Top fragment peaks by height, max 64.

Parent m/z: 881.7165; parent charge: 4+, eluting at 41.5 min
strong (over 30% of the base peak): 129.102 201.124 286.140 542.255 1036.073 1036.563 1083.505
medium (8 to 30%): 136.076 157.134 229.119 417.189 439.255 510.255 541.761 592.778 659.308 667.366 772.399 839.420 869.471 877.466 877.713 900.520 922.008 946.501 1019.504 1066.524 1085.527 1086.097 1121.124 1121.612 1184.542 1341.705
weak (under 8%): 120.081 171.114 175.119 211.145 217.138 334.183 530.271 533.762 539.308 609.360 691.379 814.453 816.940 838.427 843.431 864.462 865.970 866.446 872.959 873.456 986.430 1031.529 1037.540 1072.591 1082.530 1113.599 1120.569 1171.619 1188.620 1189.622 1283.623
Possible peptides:
1. DIGMLELAEKAGIKYPLIDVAVTPM(+15.99)GN(+0.98)GAGHAVR (75%)
2. DIGMLELAEKAGIKYPLIDVAVTP(+15.99)MGN(+0.98)GAGHAVR (20%)
Taxon: Methanococcus maripaludis
Peak labels, assuming the first:
- 175.119: y1+
- 539.308: y5+
- 667.366: y7+
- 334.183: y7++
- 839.420: y9+
- 1083.505: y11+
- 542.255: y11++
- 1184.542: y12+
- 592.778: y12++
- 1283.623: y13+
- 946.501: y19++
- 1036.563: y30+++
- 229.119: b2+
- 286.140: b3+
- 530.271: b5+
- 659.308: b6+
- 772.399: b7+
- 843.431: b8+
- 1171.619: b11+
- 1341.705: b13+
- 816.940: b15++
- 922.008: b17++
- 1036.073: b19++
- 1121.124: b21++
- 814.453: b23+++
- 510.255: y11-CH4SO++
- 1019.504: y20-NH3++
- 201.124: a2+
- 877.466: precursor-NH3++++
- 171.114: int(IG)
- 211.145: int(PL)
- 439.255: int(PLID)
- 609.360: int(PLIDVA)
- 136.076: Y immonium
- 877.713: precursor-NH3++++ isotope

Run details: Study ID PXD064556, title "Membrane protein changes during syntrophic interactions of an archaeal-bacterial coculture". Species in the dataset: Nitratidesulfovibrio vulgaris str. Hildenborough and Methanococcus maripaludis S2. The sample: treatment: monoculture; material: whole cells; medium: CCMA medium, anaerobic, 37 °C; time: stationary phase. Proteolysis: trypsin. Instrument: Orbitrap Exploris 480; fragmentation: HCD.